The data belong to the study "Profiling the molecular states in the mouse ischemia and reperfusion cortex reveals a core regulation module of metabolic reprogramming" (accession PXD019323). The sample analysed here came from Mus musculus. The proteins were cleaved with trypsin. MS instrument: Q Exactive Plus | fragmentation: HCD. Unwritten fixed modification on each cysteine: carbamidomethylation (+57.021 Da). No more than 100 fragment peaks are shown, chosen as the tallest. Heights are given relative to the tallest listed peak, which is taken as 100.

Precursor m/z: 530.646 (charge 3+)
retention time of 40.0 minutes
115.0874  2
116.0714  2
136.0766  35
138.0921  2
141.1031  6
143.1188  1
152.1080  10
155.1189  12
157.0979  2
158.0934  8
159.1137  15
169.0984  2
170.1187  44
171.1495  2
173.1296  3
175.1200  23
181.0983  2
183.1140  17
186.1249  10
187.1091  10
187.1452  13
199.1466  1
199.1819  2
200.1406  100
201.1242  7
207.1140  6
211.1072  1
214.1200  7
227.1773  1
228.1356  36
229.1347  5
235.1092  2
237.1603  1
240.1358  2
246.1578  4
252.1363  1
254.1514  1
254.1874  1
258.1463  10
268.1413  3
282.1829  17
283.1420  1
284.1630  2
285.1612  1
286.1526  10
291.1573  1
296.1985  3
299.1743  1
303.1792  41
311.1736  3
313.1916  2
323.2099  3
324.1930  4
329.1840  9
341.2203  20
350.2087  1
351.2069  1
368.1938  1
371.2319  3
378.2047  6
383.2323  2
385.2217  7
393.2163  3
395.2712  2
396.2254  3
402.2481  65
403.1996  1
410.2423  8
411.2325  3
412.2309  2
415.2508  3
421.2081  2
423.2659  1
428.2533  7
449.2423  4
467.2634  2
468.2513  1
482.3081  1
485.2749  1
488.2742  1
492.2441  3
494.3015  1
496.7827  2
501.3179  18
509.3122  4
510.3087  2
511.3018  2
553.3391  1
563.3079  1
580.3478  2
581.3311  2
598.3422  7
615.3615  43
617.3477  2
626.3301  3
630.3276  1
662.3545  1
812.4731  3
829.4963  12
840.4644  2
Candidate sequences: {"NLLSVAYK(hib)NVVGAR": 0.90}
Intensity explained: 75%
Cleavages seen: 11 of 13
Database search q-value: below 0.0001
Precursor neutral mass: 1588.916 Da
What each peak is: 175.1200 [y1]; 246.1578 [y2]; 303.1792 [y3]; 402.2481 [y4]; 501.3179 [y5]; 615.3615 [y6]; 829.4963 [y7]; 415.2508 [y7^2]; 496.7827 [y8^2]; 228.1356 [b2]; 341.2203 [b3]; 428.2533 [b4]; 158.0934 [y1-NH3]; 286.1526 [y3-NH3]; 385.2217 [y4-NH3]; 812.4731 [y7-NH3]; 211.1072 [b2-NH3]; 323.2099 [b3-H2O]; 324.1930 [b3-NH3]; 410.2423 [b4-H2O]; 509.3122 [b5-H2O]; 580.3478 [b6-H2O]; 581.3311 [b6-NH3]; 200.1406 [a2]; 157.0979 [internal VG]; 159.1137 [internal SV-CO]; 169.0984 [internal SV-H2O]; 171.1495 [internal VV-CO]; 173.1296 [internal LS-CO]; 183.1140 [internal LS-H2O]; 186.1249 [internal NV-CO]; 187.1091 [internal SV]; 199.1466 [internal VV]; 199.1819 [internal LL-CO]; 201.1242 [internal LS]; 207.1140 [internal AY-CO]; 214.1200 [internal NV]; 227.1773 [internal LL]; 235.1092 [internal AY]; 240.1358 [internal SVA-H2O]; 258.1463 [internal SVA]; 313.1916 [internal NVV]; 329.1840 [internal K(hib)N]; 350.2087 [internal YK(hib)-CO]; 371.2319 [internal LSVA]; 378.2047 [internal YK(hib)]; 421.2081 [internal SVAY]; 449.2423 [internal AYK(hib)]; 136.0766 [immonium Y]